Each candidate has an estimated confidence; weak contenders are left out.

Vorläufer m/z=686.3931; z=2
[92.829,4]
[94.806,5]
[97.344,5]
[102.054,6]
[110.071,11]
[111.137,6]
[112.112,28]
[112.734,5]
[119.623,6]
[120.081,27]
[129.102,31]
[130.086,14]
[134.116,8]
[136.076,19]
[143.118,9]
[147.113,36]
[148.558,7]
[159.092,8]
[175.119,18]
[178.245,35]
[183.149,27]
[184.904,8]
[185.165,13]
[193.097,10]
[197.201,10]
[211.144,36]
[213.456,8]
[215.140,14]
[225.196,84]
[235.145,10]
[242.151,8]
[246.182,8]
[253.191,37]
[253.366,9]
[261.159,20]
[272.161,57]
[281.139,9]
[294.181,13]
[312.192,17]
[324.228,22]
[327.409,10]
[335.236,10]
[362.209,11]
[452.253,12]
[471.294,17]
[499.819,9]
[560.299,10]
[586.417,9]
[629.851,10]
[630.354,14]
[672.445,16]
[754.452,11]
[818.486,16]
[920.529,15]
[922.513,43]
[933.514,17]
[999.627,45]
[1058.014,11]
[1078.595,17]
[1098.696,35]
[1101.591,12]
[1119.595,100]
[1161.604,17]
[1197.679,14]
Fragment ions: 1119.595 -> y(9), 225.196 -> a(2), 272.161 -> int ITG, 253.191 -> b(2), 147.113 -> y(1), 129.102 -> y(1)-H2O, 112.112 -> a(1), 120.081 -> imm F, 1078.595 -> b(9), 312.192 -> int PIT, 933.514 -> y(8), 818.486 -> y(7), 920.529 -> b(7), 130.086 -> y(1)-NH3, 294.181 -> y(2), 452.253 -> y(4), 1101.591 -> y(9)-H2O, 560.299 -> y(9)++, 159.092 -> imm W
Suggested sequence: [Delta:H(2)C(2)]-ILWDRPITGFK
Reliability: about even
Other possibilities: none
Observed mass: 1370.772 Da

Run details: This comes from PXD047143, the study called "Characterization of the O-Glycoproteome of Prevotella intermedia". Sample organism: Prevotella intermedia ATCC 25611 = DSM 20706. Sample conditions: strain: ATCC 25611. Peptides were produced with trypsin as the protease. Measured on Orbitrap Fusion Lumos (HCD).